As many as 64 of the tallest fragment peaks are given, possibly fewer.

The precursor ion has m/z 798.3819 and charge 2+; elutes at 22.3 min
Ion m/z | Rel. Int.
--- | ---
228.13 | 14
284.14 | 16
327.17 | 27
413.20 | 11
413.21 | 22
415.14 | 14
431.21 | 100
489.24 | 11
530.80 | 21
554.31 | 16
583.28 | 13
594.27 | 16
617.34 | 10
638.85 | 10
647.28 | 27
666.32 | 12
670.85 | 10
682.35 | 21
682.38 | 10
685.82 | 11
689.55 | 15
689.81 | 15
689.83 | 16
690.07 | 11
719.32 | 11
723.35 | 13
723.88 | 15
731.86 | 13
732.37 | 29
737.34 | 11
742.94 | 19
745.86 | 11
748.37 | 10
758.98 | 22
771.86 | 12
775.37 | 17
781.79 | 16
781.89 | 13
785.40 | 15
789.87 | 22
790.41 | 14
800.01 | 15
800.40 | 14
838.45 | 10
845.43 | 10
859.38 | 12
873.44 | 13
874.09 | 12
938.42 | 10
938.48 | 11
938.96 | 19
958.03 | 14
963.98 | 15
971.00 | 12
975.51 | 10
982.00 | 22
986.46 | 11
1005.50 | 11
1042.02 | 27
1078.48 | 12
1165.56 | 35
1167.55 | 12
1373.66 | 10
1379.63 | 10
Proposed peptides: {"LNYKPQEEYPDLS": "highly likely, 90%"}
Mods: none; Error: -1.4 ppm; Share of listed intensity explained: 21%; From protein: Creatine kinase M-type (Ckm, P07310); Residues: 12-24; Stretches of unproven order: L1-N2, Y3-E7, P10-L12
Ions assigned:
228.13  b2
413.21  y4-18
431.21  y4
583.28  b9^2+
594.27  y5
737.34  b12-17^2+
745.86  b12^2+
789.87  precursor-17^2+
873.44  b7

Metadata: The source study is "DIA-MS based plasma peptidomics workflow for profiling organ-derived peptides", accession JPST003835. Organism: Mus musculus. Recorded for this sample: material: muscle; extract: endogenous peptide extract. Sample preparation did not include digestion with a protease. Instrument of acquisition: timsTOF HT.